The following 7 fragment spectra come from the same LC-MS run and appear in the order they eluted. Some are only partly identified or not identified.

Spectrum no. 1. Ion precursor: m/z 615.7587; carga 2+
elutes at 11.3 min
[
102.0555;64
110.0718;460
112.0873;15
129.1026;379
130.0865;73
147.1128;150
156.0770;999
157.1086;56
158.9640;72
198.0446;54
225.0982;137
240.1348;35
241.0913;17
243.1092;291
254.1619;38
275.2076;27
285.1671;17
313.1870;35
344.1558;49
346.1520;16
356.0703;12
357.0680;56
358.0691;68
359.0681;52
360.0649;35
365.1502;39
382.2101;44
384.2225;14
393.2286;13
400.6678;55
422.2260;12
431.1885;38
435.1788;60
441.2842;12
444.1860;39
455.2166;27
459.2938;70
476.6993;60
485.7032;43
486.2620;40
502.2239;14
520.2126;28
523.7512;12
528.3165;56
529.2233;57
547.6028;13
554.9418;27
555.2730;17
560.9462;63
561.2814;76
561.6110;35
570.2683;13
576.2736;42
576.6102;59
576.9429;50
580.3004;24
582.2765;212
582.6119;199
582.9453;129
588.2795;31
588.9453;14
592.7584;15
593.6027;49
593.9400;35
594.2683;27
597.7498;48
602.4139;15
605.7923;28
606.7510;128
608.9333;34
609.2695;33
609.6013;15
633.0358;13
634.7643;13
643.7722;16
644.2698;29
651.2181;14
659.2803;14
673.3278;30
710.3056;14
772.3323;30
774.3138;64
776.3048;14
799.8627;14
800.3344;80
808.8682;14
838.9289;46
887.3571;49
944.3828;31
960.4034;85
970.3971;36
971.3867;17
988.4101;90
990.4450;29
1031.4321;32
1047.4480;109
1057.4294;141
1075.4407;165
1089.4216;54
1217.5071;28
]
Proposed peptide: RQHSAC[+45.9877]ASTSH
Confidence: very high
Calculated monoisotopic mass: 1229.5030 Da
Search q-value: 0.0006
Measured neutral mass: 1229.503 Da
Termini: one end was not made by the enzyme
Peak labels:
imm(H)	110.0718
imm(R-NH3)	112.0873
y1	156.0770
y2-H2O	225.0982
y2	243.1092
b2	285.1671
y3	344.1558
b6++	365.1502
b7++	400.6678
b3	422.2260
y4	431.1885
b8-H2O++	435.1788
b8++	444.1860
b9-H2O++	485.7032
y5	502.2239
b10-H2O++	529.2233
b5	580.3004
p-H2O++	606.7510
y6	651.2181
a7	772.3323
b7	800.3344
b8	887.3571
b9-H2O	970.3971
b9-NH3	971.3867
b9	988.4101
a10	1047.4480
b10-H2O	1057.4294
b10	1075.4407

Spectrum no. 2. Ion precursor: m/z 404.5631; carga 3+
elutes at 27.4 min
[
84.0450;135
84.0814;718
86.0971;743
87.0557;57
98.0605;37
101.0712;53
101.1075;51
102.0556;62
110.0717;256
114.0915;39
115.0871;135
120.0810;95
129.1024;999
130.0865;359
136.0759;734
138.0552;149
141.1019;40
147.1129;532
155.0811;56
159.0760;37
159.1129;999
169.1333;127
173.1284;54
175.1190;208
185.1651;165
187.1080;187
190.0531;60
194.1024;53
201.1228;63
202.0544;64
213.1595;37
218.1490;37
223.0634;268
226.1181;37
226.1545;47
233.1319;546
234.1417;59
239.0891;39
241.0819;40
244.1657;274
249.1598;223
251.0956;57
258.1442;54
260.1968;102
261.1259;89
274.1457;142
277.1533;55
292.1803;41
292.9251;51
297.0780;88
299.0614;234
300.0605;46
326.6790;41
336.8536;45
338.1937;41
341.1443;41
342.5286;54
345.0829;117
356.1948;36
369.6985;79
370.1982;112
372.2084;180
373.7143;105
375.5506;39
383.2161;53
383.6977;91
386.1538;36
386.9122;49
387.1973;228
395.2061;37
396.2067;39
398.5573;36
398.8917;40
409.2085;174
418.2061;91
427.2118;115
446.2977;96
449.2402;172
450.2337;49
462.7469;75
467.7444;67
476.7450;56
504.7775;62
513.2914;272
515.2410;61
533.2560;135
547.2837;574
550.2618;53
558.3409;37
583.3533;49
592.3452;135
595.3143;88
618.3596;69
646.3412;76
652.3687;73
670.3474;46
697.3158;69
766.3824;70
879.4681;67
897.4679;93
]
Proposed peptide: SVKN[+0.9840]QAHSVLK
Confidence: high
Other contenders: SVKNQ[+0.9840]AHSVLK (very low)
Calculated monoisotopic mass: 1210.6670 Da
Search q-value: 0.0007
Measured neutral mass: 1210.667 Da
Peak labels (top candidate):
imm(Q-NH3)	84.0450
imm(K-NH3)	84.0814
imm(L/I)	86.0971
imm(Q)	101.0712
imm(K)	101.1075
imm(H)	110.0717
y1-H2O	129.1024
y1-NH3	130.0865
y1	147.1129
a2	159.1129
b2	187.1080
y2	260.1968
y5++	292.1803
y9+++	342.5286
y10+++	375.5506
y7-NH3++	383.2161
b7++	383.6977
int AHSV	395.2061
p-H2O+++	398.5573
p-NH3+++	398.8917
b8-H2O++	418.2061
b8++	427.2118
y4	446.2977
y8++	449.2402
b9-H2O++	467.7444
b9++	476.7450
y9-NH3++	504.7775
y9++	513.2914
y5	583.3533
b7	766.3824
y8-H2O	879.4681
y8	897.4679

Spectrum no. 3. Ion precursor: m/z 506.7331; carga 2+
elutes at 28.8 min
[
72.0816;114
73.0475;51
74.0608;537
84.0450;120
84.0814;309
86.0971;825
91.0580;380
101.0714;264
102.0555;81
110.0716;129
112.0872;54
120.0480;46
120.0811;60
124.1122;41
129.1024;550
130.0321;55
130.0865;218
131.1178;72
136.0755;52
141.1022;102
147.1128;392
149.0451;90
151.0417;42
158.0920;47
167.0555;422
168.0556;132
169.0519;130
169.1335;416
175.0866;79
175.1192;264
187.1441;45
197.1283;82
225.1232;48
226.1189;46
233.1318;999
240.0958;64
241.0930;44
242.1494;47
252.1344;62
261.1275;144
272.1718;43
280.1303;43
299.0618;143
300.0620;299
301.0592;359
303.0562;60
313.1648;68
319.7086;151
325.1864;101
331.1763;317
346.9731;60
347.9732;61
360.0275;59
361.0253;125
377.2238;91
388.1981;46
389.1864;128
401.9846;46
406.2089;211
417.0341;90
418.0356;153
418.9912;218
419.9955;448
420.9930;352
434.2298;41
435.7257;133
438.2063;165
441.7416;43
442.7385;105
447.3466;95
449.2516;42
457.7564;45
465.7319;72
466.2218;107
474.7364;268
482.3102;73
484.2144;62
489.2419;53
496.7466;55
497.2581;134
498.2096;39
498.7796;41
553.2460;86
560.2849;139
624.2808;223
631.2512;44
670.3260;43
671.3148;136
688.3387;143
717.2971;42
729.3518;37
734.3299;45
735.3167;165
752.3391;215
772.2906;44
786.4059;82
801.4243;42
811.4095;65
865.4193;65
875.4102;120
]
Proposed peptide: M[+15.9949]LQAMGW[+31.9898]K
Confidence: low
Other contenders: M[+15.9949]LQAM[+31.9898]GWK (very low)
Measured neutral mass: 1011.452 Da
Peak labels (top candidate):
imm(Q-NH3)	84.0450
imm(K-NH3)	84.0814
imm(L/I)	86.0971
imm(Q)	101.0714
a1	120.0480
y1-H2O	129.1024
y1-NH3	130.0865
y1	147.1128
b2-CH4SO	197.1283
a2	233.1318
b2	261.1275
b3-CH4SO	325.1864
b3	389.1864
p-CH4SO++	474.7364
y4	553.2460
y5	624.2808
b6-NH3	631.2512
y6-NH3	735.3167
y6	752.3391
y7	865.4193

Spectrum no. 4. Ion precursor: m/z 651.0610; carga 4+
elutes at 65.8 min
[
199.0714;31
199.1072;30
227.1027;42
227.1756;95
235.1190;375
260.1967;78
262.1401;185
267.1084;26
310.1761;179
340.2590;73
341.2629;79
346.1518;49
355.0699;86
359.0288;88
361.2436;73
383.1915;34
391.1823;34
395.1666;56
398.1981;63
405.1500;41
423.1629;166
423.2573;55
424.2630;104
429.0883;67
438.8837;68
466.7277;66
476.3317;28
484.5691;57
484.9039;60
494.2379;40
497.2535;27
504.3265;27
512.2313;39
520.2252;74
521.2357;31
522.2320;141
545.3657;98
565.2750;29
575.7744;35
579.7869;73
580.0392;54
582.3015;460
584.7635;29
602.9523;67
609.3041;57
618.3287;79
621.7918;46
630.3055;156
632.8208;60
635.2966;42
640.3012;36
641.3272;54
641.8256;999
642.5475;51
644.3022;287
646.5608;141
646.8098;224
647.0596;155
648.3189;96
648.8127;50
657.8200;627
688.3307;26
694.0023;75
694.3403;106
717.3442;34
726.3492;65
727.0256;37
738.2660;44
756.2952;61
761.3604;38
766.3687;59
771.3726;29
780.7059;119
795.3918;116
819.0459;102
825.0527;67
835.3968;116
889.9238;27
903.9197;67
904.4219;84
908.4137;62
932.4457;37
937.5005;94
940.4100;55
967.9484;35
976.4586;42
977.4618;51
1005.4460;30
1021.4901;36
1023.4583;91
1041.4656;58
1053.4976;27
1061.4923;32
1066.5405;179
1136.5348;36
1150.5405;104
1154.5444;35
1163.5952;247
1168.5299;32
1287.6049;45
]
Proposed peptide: TN[-17.0265]SHVKEELEHPGVEHFKEEDK
Confidence: moderate
Measured neutral mass: 2600.215 Da
Peak labels:
b2	199.0714
int HP	235.1190
y2	262.1401
int EH	267.1084
int PGVE	383.1915
y3	391.1823
a4	395.1666
y6++	398.1981
b4-H2O	405.1500
b4	423.1629
y11+++	438.8837
y7++	466.7277
y12+++	484.5691
y12+++ iso1	484.9039
a5	494.2379
y4	520.2252
b5	522.2320
y14+++	565.2750
b10++	575.7744
y19++++	579.7869
y19++++ iso1	580.0392
b16+++	602.9523
y5-H2O	630.3055
b11-H2O++	635.2966
b11++	644.3022
p-H2O++++	646.5608
p-NH3++++	646.8098
p-NH3++++ iso1	647.0596
y5	648.3189
y11-H2O++	648.8127
y11++	657.8200
y17+++	694.0023
y17+++ iso1	694.3403
y12-H2O++	717.3442
y12++	726.3492
y18+++	727.0256
b7-H2O	761.3604
b20+++	780.7059
y6	795.3918
b21+++	819.0459
b15++	835.3968
b16++	903.9197
b16++ iso1	904.4219
b8	908.4137
y7	932.4457
y16-NH3++	967.9484
y16++	976.4586
b17++	977.4618
b9	1021.4901
y8	1061.4923
b10	1150.5405
b11	1287.6049

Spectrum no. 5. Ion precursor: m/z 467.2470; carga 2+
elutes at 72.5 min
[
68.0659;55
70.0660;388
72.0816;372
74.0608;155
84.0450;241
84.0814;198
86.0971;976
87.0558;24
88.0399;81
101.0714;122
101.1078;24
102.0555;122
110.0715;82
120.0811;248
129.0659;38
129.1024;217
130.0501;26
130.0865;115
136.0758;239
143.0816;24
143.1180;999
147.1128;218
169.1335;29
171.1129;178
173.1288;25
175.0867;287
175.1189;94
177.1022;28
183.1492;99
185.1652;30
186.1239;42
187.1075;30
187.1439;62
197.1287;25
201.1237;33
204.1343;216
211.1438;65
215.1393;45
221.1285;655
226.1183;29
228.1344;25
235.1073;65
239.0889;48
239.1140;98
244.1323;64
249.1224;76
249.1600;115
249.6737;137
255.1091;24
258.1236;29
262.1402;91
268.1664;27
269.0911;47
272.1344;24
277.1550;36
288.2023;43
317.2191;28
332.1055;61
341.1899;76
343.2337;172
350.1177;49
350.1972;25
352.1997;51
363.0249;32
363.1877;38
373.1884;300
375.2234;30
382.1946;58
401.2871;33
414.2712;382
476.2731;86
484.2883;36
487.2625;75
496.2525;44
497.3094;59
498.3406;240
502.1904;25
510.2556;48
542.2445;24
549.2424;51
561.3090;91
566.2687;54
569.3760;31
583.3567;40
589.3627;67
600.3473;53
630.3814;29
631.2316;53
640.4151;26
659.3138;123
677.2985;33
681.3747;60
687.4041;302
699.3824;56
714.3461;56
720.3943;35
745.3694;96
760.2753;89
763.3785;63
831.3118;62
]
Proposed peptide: GLW[+15.9949]M[+15.9949]PLGK
Confidence: high
Calculated monoisotopic mass: 932.4790 Da
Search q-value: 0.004
Measured neutral mass: 932.479 Da
Peak labels:
imm(P)	70.0660
imm(K-NH3)	84.0814
imm(L/I)	86.0971
imm(K)	101.1078
y1-H2O	129.1024
y1-NH3	130.0865
a2	143.1180
y1	147.1128
b2	171.1129
y2-H2O	186.1239
y2-NH3	187.1075
y2	204.1343
int PLG	268.1664
y3	317.2191
y6-CH4SO++	350.1972
b3	373.1884
y6++	382.1946
y4	414.2712
y5-CH4SO	497.3094
y5	561.3090
y6-CH4SO	699.3824
y6	763.3785

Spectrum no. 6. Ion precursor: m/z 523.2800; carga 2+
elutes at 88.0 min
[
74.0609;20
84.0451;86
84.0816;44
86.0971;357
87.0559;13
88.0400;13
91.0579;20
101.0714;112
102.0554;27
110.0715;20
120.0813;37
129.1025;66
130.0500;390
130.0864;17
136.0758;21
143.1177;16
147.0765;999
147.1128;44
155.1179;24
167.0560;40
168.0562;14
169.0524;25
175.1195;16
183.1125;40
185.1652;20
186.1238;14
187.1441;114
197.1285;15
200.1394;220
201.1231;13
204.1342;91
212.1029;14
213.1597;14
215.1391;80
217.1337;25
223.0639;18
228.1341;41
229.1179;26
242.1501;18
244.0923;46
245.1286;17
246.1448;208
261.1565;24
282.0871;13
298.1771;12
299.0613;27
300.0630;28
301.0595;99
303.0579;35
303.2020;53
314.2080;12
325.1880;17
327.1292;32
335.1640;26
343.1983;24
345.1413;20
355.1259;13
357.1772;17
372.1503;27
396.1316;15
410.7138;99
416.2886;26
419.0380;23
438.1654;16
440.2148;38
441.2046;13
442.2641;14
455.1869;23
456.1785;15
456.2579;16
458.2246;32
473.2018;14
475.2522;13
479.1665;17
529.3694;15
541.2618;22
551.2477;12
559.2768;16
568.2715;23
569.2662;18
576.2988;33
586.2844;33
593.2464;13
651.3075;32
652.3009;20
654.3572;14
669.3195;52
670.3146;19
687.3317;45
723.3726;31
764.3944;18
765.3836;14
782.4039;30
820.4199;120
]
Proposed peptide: TLQDQTLVQ
Confidence: very high
Calculated monoisotopic mass: 1044.5451 Da
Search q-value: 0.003
Measured neutral mass: 1044.545 Da
Termini: one end was not made by the enzyme
Peak labels:
a1	74.0609
imm(Q-NH3)	84.0451
imm(L/I)	86.0971
imm(D)	88.0400
imm(Q)	101.0714
y1-NH3	130.0500
y1	147.0765
int LV-CO	185.1652
a2	187.1441
b2-H2O	197.1285
int LV	213.1597
b2	215.1391
y2-H2O	228.1341
y2-NH3	229.1179
int LQ	242.1501
int QD	244.0923
y2	246.1448
int TLV	314.2080
b3-H2O	325.1880
int DQT-H2O	327.1292
b3	343.1983
int DQT	345.1413
int LQD	357.1772
int QDQ	372.1503
b4-H2O	440.2148
y4-H2O	442.2641
b4	458.2246
int QDQT	473.2018
b5-H2O	568.2715
b5	586.2844
b6-H2O	669.3195
b6	687.3317
b7-H2O	782.4039

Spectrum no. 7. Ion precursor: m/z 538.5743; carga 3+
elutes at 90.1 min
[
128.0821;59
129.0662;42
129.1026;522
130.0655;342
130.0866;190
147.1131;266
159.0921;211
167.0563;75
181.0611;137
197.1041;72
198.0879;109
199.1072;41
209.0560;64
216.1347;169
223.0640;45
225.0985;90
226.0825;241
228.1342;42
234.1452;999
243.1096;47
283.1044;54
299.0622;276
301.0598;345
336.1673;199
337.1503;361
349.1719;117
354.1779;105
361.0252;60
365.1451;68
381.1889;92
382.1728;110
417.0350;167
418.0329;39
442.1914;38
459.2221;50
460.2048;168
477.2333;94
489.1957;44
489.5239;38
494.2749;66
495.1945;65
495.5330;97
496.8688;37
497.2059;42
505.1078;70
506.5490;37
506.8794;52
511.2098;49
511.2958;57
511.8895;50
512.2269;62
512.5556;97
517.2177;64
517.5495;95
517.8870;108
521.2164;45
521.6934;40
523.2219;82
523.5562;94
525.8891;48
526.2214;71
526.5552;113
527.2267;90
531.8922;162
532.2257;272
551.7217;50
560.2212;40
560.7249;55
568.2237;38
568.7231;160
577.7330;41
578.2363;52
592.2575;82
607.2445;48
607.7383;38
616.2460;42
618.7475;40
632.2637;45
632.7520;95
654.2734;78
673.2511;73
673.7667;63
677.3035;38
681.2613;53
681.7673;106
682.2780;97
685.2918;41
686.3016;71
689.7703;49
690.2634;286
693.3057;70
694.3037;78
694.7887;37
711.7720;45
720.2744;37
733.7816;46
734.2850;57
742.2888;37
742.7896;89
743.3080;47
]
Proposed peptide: no reliable match
Measured neutral mass: 1612.701 Da

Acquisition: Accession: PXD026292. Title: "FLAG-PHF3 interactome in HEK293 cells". organism=Homo sapiens. The study identifies PHF3 as a reader of the phosphorylated RNA polymerase II C-terminal domain and a regulator of transcription and mRNA stability. This dataset maps the PHF3 interactome: FLAG-tagged PHF3 was transiently expressed in HEK293T cells and immunoprecipitated with anti-FLAG beads, with empty-vector immunoprecipitations as controls, across several independent experiments. Sample conditions: strain: HEK293T; material: cells (anti-FLAG immunoprecipitate); time: 48 h after transfection. Proteins were digested with trypsin. Instrument used: Q Exactive. Fragmentation used: HCD.